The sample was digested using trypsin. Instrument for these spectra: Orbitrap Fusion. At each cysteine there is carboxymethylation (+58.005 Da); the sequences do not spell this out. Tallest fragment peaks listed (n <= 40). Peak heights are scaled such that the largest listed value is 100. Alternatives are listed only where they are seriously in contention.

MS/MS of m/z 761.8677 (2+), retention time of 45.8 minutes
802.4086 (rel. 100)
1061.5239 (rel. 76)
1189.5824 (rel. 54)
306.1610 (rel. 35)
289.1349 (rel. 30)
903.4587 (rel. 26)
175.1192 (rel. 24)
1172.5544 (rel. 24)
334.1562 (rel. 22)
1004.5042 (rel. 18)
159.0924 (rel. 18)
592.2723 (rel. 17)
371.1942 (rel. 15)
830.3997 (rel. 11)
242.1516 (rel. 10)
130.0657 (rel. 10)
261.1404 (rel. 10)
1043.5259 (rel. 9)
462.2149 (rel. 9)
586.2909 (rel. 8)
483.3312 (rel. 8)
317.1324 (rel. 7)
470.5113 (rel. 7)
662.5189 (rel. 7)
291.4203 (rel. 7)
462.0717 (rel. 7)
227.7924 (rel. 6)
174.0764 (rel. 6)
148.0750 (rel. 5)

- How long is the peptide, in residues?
  It contains 13 residues.

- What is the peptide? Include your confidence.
  WFQGTTPLSQSDR (prob. 0.99)

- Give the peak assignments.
  802.4086	y7
1061.5239	y10
1189.5824	y11
306.1610	a2
903.4587	y8
175.1192	y1
1172.5544	y11-NH3
334.1562	b2
1004.5042	y9
159.0924	immonium W
592.2723	y5
1043.5259	y10-H2O
462.2149	b3
586.2909	y11-H2O²⁺

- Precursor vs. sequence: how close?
  The calculated m/z comes out at 761.8679, for an error of -0.2 ppm.

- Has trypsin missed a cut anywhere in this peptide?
  Missed sites: 0.